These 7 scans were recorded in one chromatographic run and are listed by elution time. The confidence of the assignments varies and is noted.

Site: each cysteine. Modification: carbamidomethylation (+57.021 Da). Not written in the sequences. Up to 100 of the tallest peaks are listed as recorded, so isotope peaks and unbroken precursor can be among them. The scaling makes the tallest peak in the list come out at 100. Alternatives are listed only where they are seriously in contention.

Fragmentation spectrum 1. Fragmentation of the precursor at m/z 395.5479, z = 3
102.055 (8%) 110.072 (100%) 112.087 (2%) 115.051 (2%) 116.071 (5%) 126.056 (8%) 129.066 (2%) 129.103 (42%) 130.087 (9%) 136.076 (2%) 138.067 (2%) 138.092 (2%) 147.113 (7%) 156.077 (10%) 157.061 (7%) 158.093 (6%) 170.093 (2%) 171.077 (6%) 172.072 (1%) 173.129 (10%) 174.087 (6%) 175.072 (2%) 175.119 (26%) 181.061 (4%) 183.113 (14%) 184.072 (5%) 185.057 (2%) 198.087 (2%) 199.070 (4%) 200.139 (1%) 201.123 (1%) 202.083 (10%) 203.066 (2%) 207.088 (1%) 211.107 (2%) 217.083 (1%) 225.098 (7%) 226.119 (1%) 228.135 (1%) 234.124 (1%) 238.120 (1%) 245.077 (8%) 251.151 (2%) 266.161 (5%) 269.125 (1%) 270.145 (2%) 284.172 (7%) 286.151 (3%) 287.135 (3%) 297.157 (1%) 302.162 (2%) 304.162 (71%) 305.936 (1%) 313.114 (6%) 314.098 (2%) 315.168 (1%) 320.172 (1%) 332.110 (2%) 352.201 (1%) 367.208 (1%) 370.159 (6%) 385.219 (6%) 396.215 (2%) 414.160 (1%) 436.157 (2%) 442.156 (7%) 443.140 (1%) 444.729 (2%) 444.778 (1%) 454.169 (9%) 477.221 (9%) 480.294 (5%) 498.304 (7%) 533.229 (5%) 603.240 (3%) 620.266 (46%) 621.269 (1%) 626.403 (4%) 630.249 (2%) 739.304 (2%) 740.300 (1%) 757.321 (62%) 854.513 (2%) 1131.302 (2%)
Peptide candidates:
  QSDEVKLTHK - very high
Error: +1.8 ppm
Bonds covered: 6 of 9
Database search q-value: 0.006
Protein match: 2',3'-cyclic-nucleotide 2'-phosphodiesterase/3'-nucleotidase (HMPREF9195_00555, A0AA87TFS9)
Precursor neutral mass: 1183.622 Da
Residues the ladder does not order: Q1-D3, E4-V5
Assigned peaks: 147.113 [y(1)] | 284.172 [y(2)] | 385.219 [y(3)] | 498.304 [y(4)] | 626.403 [y(5)] | 854.513 [y(7)] | 129.103 [y(1)-H2O] | 130.087 [y(1)-NH3] | 266.161 [y(2)-H2O] | 367.208 [y(3)-H2O] | 480.294 [y(4)-H2O] | 198.087 [b(2)-H2O] | 199.070 [b(2)-NH3] | 313.114 [b(3)-H2O] | 314.098 [b(3)-NH3] | 442.156 [b(4)-H2O] | 443.140 [b(4)-NH3] | 332.110 [int SDE] | 352.201 [int LTH] | 102.055 [imm E] | 110.072 [imm H]

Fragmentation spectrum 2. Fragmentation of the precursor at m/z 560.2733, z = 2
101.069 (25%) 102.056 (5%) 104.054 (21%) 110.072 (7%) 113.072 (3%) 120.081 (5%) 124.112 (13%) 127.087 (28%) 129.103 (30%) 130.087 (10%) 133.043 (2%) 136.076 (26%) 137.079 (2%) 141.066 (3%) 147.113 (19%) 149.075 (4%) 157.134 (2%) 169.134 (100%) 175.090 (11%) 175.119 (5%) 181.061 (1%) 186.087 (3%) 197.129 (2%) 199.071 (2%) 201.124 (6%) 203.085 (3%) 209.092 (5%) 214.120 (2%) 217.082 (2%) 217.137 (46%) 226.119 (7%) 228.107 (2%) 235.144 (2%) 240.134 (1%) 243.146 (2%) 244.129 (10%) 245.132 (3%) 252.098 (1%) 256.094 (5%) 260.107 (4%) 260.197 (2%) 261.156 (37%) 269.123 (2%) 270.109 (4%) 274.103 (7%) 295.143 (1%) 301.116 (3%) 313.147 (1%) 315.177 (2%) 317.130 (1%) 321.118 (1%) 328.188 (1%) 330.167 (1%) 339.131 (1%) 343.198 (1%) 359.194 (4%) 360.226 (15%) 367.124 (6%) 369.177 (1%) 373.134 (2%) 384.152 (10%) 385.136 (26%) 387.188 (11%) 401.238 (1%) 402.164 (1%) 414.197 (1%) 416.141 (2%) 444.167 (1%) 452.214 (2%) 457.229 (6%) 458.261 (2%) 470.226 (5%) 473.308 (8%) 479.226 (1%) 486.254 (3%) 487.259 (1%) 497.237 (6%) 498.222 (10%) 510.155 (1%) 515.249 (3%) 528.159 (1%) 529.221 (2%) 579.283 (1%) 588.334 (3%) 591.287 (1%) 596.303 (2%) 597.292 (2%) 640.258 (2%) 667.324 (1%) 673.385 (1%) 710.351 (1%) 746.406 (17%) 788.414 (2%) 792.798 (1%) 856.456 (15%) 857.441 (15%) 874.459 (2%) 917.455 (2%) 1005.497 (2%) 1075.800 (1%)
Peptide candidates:
  AMEDGENIIK - moderate
Precursor neutral mass: 1118.532 Da
Assigned peaks: 147.113 [y(1)] | 260.197 [y(2)] | 673.385 [y(6)] | 788.414 [y(7)] | 917.455 [y(8)] | 203.085 [b(2)] | 129.103 [y(1)-H2O] | 130.087 [y(1)-NH3] | 328.188 [y(6)-H2O^2+] | 175.090 [a(2)] | 102.056 [imm E] | 104.054 [imm M]
Likely also present: LMQGTDLVNK, charge 2, m/z 559.80; its peaks: 245.132 [b(2)] | 261.156 [y(2)] | 360.226 [y(3)] | 473.308 [y(4)] | 588.334 [y(5)] | 746.406 [y(7)] | 874.459 [y(8)] | 1005.497 [y(9)]

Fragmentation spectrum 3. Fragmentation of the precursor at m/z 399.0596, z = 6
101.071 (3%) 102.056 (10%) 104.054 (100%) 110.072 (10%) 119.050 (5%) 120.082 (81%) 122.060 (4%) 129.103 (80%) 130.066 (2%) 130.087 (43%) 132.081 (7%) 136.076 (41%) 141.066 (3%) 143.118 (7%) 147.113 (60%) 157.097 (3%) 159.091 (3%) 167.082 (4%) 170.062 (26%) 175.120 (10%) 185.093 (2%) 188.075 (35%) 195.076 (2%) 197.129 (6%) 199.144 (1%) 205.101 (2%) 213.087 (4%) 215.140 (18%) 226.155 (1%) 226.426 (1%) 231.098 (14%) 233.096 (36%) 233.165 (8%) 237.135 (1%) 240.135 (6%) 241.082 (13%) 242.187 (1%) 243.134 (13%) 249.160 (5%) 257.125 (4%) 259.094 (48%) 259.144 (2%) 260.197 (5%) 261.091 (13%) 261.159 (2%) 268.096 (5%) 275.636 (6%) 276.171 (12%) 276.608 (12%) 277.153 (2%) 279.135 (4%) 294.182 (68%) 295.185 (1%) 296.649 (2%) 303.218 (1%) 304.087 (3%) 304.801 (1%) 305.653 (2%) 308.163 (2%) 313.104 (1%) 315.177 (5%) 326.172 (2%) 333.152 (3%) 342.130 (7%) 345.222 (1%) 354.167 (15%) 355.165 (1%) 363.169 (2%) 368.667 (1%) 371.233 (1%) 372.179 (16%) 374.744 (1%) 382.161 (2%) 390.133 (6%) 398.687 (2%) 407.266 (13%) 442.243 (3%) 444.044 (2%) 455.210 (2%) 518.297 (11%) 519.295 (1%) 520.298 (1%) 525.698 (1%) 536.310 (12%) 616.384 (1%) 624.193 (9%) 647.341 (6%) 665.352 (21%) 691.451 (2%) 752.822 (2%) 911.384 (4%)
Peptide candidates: no peptide assigned
Precursor neutral mass: 2388.314 Da

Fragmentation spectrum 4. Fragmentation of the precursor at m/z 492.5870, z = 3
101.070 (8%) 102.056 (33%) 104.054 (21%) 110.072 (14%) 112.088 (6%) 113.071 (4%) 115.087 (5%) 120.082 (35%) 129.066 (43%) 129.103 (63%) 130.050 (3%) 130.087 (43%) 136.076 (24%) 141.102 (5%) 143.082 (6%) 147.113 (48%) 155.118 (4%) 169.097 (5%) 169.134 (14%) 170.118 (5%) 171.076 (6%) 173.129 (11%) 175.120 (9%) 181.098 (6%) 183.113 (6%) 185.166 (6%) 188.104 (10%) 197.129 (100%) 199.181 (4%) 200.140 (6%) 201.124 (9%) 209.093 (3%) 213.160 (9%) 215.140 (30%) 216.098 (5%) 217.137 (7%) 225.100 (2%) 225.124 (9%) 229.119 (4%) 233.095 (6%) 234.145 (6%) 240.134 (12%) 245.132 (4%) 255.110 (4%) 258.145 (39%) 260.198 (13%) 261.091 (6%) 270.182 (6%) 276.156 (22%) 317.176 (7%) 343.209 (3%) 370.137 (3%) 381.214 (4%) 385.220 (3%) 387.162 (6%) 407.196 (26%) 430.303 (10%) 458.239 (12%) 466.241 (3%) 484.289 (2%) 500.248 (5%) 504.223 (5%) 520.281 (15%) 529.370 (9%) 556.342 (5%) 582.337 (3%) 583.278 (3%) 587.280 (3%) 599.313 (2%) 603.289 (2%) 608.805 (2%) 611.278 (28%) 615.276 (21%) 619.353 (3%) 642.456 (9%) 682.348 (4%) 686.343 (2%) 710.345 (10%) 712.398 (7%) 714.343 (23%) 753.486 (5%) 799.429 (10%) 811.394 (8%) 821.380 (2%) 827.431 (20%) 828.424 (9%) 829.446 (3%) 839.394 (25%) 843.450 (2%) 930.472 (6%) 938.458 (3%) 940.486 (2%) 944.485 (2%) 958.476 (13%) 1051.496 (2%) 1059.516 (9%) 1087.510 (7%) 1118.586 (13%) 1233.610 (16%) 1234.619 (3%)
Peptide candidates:
  EIDDRVEVLMEK - very high
Error: +3.7 ppm
Bonds covered: 7 of 11
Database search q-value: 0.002
Protein match: Oligopeptide/dipeptide ABC transporter, ATP-binding protein domain (HMPREF9195_01270, A0AA87NUN2)
Precursor neutral mass: 1474.739 Da
Residues the ladder does not order: E1-I2, D4-E7
Assigned peaks: 147.113 [y(1)] | 276.156 [y(2)] | 407.196 [y(3)] | 520.281 [y(4)] | 619.353 [y(5)] | 1118.586 [y(9)] | 1233.610 [y(10)] | 129.103 [y(1)-H2O] | 130.087 [y(1)-NH3] | 258.145 [y(2)-H2O] | 829.446 [y(7)-H2O] | 225.124 [b(2)-H2O] | 611.278 [b(5)-H2O] | 710.345 [b(6)-H2O] | 839.394 [b(7)-H2O] | 938.458 [b(8)-H2O] | 102.056 [a(1)] | 215.140 [a(2)] | 385.220 [int RVE] | 387.162 [int DDR] | 484.289 [int RVEV] | 500.248 [int IDDR] | 104.054 [imm M] | 112.088 [imm R-NH3] | 1234.619 [y(10) isotope]

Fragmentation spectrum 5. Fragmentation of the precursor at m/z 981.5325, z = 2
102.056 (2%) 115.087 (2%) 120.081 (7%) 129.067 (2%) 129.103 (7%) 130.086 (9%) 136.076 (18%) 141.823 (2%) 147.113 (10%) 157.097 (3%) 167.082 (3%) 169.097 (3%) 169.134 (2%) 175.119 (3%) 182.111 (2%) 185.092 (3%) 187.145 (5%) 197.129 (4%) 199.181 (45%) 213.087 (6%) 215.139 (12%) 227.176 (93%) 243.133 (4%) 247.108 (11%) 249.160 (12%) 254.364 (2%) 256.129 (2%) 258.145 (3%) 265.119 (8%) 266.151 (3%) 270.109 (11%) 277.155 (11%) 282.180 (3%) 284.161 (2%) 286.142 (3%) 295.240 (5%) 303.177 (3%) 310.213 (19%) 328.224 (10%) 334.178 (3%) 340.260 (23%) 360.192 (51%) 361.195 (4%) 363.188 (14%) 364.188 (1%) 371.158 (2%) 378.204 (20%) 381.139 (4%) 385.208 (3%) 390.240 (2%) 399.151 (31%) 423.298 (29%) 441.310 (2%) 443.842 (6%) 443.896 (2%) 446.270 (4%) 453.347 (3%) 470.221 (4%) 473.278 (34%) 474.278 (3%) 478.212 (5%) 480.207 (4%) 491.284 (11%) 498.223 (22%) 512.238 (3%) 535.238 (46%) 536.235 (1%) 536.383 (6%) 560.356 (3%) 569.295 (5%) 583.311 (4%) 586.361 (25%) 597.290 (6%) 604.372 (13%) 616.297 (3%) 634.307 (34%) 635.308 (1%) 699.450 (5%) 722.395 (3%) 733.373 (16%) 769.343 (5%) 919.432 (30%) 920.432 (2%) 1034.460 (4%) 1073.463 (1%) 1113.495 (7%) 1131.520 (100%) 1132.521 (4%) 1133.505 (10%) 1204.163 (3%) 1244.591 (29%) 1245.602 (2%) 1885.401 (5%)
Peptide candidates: no peptide assigned
Precursor neutral mass: 1961.050 Da

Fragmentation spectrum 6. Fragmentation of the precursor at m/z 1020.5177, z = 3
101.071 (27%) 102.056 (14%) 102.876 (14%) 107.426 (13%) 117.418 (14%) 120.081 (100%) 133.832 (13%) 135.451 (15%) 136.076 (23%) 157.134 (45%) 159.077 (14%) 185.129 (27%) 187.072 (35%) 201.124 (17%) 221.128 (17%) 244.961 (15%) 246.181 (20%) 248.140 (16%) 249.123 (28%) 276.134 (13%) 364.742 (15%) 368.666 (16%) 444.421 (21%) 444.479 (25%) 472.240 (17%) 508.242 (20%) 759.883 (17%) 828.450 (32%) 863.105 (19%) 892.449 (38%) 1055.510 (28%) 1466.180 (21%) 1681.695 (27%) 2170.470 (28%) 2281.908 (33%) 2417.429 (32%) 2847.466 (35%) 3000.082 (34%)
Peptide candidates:
  AITDAQFQLVTFQLGEELYGVDIM[Oxidation]DVK - low
Precursor neutral mass: 3058.531 Da
Assigned peaks: 246.181 [y(2)] | 508.242 [y(4)] | 892.449 [y(8)] | 1055.510 [y(9)] | 185.129 [b(2)] | 472.240 [b(5)] | 828.450 [y(8)-CH4SO] | 157.134 [a(2)] | 101.071 [imm Q] | 102.056 [imm E] | 120.081 [imm F] | 136.076 [imm Y]

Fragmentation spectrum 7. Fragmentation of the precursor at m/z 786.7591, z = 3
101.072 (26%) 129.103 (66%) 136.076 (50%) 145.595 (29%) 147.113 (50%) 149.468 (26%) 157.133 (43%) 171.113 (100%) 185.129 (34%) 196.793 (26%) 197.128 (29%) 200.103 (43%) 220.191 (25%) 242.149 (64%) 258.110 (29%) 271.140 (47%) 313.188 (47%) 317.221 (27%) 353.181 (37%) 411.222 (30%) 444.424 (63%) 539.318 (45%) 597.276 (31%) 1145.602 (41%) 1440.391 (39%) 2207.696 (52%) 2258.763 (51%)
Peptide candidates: no confident match
Precursor neutral mass: 2357.255 Da

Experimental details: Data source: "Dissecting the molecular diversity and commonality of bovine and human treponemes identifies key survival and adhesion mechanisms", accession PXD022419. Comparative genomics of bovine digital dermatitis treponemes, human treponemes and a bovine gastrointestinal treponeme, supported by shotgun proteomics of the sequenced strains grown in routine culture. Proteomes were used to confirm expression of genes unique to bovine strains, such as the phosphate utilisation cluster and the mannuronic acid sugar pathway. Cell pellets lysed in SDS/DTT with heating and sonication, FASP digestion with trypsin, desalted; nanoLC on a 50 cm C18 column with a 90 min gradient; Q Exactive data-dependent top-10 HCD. The sample: material: cell pellet. Proteolysis was carried out with trypsin. Acquisition was done on Q Exactive.